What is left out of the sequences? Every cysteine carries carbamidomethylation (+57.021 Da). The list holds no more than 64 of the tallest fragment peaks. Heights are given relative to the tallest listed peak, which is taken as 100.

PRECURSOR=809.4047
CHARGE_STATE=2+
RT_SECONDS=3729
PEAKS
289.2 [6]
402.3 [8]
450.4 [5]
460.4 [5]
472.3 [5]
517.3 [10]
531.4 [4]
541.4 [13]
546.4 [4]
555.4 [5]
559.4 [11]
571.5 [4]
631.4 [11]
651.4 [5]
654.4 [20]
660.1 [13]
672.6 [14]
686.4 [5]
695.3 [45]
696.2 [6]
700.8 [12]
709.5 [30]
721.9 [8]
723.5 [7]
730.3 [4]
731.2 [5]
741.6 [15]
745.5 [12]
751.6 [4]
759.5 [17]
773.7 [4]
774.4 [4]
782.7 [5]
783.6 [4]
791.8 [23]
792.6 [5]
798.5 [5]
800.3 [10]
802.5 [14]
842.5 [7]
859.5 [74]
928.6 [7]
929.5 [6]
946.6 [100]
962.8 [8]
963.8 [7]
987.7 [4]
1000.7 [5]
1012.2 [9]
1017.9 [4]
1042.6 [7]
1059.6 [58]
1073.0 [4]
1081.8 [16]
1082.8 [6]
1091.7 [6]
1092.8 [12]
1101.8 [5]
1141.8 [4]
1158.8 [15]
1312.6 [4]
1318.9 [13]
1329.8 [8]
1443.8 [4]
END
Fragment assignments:
289.2	y2
402.3	y3
517.3	y4
631.4	y5
745.5	y6
802.5	y7
859.5	y8
946.6	y9
1059.6	y10
1158.8	y11
1318.9	y12
660.1	y12 2+
709.5	y13 2+
460.4	b4
559.4	b5
672.6	b6
759.5	b7
987.7	b10
1101.8	b11
1329.8	b13
1443.8	b14
842.5	y8-NH3
928.6	y9-H2O
1042.6	y10-NH3
541.4	b5-H2O
654.4	b6-H2O
741.6	b7-H2O
798.5	b8-H2O
531.4	a5
800.3	parent-H2O 2+
Proposed peptides:
1) TVVCVISGGNNDINR (almost certain, 99%)
Modified residues: only the fixed ones
Chemical formula: C65H112N22O24S
Calculated monoisotopic mass: 1616.7941 Da
Cleavages seen: 13 of 14
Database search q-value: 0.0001
Taxon: Staphylococcus aureus

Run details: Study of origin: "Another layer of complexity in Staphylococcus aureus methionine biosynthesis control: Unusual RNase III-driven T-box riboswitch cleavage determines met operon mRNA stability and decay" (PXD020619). The sample comes from Staphylococcus aureus subsp. aureus str. Newman. The peptides come from proteins digested with trypsin. Tandem mass spectra were obtained by CID. Fragment m/z values are accurate only to about 0.5.